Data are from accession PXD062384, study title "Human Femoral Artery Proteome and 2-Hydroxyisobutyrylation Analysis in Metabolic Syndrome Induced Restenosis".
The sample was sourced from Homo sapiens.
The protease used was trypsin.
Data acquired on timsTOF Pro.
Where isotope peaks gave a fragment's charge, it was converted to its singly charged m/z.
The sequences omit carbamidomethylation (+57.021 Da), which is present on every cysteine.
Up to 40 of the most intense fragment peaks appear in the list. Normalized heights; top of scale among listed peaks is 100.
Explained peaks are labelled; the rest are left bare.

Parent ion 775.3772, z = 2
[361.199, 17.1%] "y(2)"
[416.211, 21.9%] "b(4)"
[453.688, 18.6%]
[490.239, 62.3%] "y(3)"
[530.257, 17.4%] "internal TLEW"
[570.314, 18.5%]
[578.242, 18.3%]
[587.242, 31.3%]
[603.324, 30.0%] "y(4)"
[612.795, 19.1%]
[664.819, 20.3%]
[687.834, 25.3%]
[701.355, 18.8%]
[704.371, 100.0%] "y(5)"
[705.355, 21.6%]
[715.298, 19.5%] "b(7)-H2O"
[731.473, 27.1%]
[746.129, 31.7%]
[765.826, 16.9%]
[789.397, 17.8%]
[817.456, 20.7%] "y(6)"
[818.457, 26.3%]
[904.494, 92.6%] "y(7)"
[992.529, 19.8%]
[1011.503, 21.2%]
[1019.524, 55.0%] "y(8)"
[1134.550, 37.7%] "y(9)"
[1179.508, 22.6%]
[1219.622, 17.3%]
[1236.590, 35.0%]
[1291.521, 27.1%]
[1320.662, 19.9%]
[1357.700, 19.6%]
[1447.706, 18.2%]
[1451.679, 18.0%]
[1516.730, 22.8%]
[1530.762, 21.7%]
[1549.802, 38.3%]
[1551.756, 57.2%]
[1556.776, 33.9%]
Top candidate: VSQTDN(deam)SITLEWR (0.99)
Modifications: deamidation on N6 | Chemical formula: C66H104N18O25 | Calculated mass: 1548.7420 Da | Intensity explained: 40% | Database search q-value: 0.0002 | Source protein: Tenascin (TNC, P24821) | Protein's organism: Homo sapiens | Order not shown by the fragments: V1-T4, W12-R13